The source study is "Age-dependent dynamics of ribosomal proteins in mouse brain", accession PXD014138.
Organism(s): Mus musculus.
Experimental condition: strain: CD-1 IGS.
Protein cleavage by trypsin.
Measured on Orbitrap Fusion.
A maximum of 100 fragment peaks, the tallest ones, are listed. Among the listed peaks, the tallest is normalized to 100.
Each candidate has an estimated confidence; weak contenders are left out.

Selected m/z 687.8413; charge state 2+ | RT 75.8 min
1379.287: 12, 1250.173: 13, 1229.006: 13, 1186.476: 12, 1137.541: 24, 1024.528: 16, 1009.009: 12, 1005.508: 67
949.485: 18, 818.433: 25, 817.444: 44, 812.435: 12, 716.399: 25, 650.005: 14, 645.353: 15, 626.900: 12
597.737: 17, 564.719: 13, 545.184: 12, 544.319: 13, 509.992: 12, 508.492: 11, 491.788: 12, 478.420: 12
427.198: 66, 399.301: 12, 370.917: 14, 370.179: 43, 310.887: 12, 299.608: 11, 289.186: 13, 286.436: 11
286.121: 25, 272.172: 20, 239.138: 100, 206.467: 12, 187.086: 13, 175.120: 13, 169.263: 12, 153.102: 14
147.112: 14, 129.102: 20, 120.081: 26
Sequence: [+27.9949]-LPMGMTAENLAAK [very likely]
Mods: formylation on the N-terminus
Formula: C58H99N15O19S2
Monoisotopic mass: 1373.6683 Da
Matched intensity: 49%
Cleavages seen: 8 of 12
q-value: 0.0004
Species: Mus musculus
Measured neutral mass: 1373.668 Da
Order not fixed by the main ion series: L1-P2, E8-L10
Identified fragments: {"y1-H2O": 129.10, "y1": 147.11, "b2": 239.14, "int(PMG)": 286.12, "y3": 289.19, "b3": 370.18, "b4": 427.20, "y6": 645.35, "y7": 716.40, "y8": 817.44, "y10": 1005.51}